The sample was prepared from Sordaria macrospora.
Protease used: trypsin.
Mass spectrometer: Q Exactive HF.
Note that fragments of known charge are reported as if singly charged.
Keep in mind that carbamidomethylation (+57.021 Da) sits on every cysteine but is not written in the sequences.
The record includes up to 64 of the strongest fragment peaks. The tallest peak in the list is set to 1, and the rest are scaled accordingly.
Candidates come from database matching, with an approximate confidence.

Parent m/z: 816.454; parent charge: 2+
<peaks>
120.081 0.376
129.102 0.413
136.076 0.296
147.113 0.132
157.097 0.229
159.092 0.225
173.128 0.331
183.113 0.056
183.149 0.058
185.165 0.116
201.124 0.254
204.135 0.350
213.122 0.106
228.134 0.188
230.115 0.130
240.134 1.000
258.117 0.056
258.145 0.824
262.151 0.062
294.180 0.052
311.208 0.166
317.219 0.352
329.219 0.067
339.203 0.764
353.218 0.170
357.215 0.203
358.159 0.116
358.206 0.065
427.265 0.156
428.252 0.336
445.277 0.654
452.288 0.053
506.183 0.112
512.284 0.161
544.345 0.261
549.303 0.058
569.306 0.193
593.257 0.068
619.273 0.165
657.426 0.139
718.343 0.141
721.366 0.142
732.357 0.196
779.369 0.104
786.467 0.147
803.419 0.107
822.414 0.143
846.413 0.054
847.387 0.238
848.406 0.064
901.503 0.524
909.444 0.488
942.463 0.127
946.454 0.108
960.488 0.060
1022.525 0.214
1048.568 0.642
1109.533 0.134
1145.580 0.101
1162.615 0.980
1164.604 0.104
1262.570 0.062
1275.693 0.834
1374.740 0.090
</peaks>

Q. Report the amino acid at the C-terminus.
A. Lysine (K)

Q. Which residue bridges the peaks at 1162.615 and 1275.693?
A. Peak-to-peak difference 113.078; matches leucine or isoleucine (L/I), residue mass 113.084.

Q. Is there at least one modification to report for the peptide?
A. Modifications to report: none.

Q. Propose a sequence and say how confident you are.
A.
1) GVTVLNFDELVQLGK 0.99

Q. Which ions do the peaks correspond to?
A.
m/z 147.11: y1
m/z 204.14: y2
m/z 317.22: y3
m/z 445.28: y4
m/z 544.35: y5
m/z 657.43: y6
m/z 786.47: y7
m/z 901.50: y8
m/z 1048.57: y9
m/z 1162.62: y10
m/z 1275.69: y11
m/z 157.10: b2
m/z 258.15: b3
m/z 357.22: b4
m/z 427.27: y4-H2O
m/z 428.25: y4-NH3
m/z 1145.58: y10-NH3
m/z 240.13: b3-H2O
m/z 339.20: b4-H2O
m/z 452.29: b5-H2O
m/z 129.10: a2
m/z 329.22: a4
m/z 173.13: int. VT-CO
m/z 183.11: int. VT-H2O
m/z 201.12: int. VT
m/z 228.13: int. LN
m/z 358.16: int. DEL
m/z 120.08: Imm-F